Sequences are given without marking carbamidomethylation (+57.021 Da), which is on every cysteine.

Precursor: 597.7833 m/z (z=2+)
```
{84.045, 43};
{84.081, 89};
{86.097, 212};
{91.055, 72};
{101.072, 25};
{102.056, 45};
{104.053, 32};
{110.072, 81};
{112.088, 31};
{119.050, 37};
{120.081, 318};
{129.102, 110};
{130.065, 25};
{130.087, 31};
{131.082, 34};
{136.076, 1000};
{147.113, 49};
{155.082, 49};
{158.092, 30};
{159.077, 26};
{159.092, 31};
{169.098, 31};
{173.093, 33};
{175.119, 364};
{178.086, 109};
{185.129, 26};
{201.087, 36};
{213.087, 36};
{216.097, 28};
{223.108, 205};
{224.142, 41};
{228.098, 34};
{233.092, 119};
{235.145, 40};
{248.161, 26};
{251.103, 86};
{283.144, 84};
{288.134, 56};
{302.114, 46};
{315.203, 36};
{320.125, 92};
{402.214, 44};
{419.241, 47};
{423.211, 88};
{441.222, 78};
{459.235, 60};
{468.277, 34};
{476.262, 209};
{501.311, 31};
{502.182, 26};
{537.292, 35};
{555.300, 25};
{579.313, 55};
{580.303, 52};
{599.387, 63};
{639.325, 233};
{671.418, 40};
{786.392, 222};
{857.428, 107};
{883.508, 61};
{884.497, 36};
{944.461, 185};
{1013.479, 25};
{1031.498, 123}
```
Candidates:
#1 YSSAFYGPFR [very strong]
PTMs: none; Elemental formula: C58H75N13O15; Precursor mass error: +1.2 ppm; Matched intensity: 63%; Backbone bonds with an ion: 8 of 9; Residues the ladder does not order: P8-F9
Ions assigned: immonium R-NH3 at 112.088; immonium F at 120.081; SA-CO internal at 131.082; immonium Y at 136.076; GP internal at 155.082; y1-NH3+ at 158.092; SA internal at 159.077; y1+ at 175.119; a2+ at 223.108; b2-H2O+ at 233.092; b2+ at 251.103; b3-H2O+ at 320.125; y3-NH3+ at 402.214; y3+ at 419.241; y4-NH3+ at 459.235; y4+ at 476.262; y5+ at 639.325; y6+ at 786.392; y7+ at 857.428; y8+ at 944.461; y9-H2O+ at 1013.479; y9+ at 1031.498

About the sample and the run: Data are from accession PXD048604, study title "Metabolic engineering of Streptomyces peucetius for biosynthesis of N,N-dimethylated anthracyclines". Origin (species): Streptomyces peucetius subsp. caesius. The digest was prepared with trypsin. The peptide ions were fragmented by HCD; the mass spectrometer was Q Exactive HF.